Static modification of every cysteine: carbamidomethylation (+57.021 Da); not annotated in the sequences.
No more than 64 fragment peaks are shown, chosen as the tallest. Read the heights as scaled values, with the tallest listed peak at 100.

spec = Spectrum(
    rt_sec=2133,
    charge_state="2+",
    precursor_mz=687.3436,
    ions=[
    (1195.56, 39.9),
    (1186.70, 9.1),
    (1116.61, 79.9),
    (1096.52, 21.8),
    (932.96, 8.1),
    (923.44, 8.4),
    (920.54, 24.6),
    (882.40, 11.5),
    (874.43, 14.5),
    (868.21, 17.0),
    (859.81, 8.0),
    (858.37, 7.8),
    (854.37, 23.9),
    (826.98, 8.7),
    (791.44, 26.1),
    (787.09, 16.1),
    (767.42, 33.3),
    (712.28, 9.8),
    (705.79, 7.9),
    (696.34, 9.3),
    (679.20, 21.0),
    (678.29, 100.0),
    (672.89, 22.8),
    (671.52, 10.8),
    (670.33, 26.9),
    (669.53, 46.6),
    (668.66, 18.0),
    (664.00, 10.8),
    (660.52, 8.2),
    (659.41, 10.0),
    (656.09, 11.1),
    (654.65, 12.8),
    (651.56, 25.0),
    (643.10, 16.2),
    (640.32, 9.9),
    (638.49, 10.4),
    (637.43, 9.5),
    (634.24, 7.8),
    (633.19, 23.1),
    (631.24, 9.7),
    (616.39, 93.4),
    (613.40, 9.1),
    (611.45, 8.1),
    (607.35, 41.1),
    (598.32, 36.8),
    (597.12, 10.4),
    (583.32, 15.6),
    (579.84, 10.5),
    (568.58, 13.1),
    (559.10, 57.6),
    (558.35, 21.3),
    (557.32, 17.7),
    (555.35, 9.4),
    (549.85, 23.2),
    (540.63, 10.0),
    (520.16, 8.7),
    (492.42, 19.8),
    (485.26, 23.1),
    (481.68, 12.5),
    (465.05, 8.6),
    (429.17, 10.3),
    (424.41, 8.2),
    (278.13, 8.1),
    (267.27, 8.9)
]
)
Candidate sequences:
#1 AADPVELADTE[+14.0157]TK (fairly high, 85%)
Modified residues: methylation on E11 | Share of listed intensity explained: 33% | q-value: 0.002 | Measured neutral mass: 1372.673 Da
Fragment ions:
492.42,y4
607.35,y5
791.44,y7
920.54,y8
1116.61,y10
559.10,y10(2+)
616.39,y11(2+)
583.32,b6
696.34,b7
767.42,b8
882.40,b9
555.35,a6

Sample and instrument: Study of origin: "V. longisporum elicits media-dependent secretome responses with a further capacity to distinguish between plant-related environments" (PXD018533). The sample material stems from Verticillium longisporum. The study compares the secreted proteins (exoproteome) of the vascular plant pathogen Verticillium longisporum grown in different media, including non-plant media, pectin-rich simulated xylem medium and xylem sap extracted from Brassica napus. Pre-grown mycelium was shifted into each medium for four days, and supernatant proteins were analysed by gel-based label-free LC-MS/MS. Sample details: strain: Vl43; material: culture supernatant (exoproteome); medium: simulated xylem medium; time: 4 days in test medium after 4 days pre-culture. Proteins were digested with trypsin. Which instrument and fragmentation? LTQ Orbitrap Velos and CID. The fragment scans are low resolution (about ±0.5 m/z).